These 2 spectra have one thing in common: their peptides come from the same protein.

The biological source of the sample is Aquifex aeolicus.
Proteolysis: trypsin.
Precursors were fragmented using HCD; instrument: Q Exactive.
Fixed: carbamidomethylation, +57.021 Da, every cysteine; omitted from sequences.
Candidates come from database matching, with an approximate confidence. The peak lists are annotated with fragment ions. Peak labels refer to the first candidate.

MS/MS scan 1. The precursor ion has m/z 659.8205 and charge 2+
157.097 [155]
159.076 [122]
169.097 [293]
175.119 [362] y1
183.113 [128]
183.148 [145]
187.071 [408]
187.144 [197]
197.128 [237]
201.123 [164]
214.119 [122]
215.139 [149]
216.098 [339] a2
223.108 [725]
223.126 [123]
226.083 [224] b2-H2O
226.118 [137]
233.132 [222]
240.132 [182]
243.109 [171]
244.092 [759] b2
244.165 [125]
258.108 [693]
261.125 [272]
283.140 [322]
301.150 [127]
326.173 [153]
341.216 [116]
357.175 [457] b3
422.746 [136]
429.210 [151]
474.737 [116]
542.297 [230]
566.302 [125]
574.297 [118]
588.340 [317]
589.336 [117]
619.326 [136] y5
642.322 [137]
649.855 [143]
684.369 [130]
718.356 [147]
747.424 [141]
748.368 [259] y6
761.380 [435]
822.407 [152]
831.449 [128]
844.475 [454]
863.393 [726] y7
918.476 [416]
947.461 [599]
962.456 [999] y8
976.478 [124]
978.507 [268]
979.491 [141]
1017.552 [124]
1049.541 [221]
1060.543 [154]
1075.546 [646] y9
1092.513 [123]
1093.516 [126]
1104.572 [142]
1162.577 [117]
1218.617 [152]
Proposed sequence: NEIVDEEIAMR, probability 0.99

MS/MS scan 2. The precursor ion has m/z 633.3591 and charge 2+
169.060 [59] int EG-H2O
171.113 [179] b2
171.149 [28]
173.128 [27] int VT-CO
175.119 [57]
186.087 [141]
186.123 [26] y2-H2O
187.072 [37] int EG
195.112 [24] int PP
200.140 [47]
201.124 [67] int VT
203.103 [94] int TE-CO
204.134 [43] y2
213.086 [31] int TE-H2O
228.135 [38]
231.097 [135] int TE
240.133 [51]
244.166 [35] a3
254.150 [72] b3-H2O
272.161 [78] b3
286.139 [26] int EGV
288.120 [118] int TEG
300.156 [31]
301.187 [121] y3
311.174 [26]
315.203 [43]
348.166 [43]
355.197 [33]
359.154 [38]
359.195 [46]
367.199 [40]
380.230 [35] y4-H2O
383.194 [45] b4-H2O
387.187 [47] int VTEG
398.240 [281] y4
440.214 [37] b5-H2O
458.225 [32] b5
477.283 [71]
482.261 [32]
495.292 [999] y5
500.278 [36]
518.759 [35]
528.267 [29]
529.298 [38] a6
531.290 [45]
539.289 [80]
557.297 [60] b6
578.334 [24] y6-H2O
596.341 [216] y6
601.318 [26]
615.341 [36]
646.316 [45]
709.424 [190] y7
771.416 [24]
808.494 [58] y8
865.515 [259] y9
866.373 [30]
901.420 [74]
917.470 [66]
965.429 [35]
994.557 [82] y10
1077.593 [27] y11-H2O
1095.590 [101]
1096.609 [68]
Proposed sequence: AVTEGVLTPPPGK, probability 0.99

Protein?
Carbon monoxide dehydrogenase (aq_1192, O67252).

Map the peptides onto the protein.
AVTEGVLTPPPGK (15-27), NEIVDEEIAMR (32-42).

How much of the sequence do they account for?
The peptides include 24 of the 189 residues of the protein (13%).